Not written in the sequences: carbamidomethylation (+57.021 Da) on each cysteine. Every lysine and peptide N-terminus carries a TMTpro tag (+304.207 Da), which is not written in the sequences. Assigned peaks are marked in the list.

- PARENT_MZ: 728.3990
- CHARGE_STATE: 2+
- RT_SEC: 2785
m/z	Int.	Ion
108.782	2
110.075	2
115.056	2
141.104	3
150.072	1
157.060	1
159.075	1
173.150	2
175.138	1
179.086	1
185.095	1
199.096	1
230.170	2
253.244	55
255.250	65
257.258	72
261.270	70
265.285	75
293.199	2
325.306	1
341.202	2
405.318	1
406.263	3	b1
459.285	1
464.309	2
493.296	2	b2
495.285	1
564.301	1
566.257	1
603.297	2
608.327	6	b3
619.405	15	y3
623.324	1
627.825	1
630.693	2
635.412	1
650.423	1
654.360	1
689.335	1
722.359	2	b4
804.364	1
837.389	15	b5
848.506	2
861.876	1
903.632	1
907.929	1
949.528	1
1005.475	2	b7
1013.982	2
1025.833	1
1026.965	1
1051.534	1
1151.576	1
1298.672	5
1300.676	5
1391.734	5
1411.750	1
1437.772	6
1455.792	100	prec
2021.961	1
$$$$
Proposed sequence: TSDNDPAK
Probability: 0.90
Alternative assignments: nothing close
Modifications: only the fixed ones
Molecular formula: C49[13C]14H104N12[15N]4O22
Monoisotopic mass: 1454.7862 Da
Precursor error: -1.9 ppm
Intensity explained: 26%
Backbone bonds with an ion: 6 of 7
Precursor neutral mass: 1454.783 Da

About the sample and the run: Species sampled: Cricetulus griseus. Conditions of this sample: run type: fraction series; strain: CHO-K1 GS; material: cells; extract: tryptic peptides, high pH reversed-phase fraction; fraction: fraction 2. Cleaved with trypsin. Instrument of acquisition: timsTOF Pro.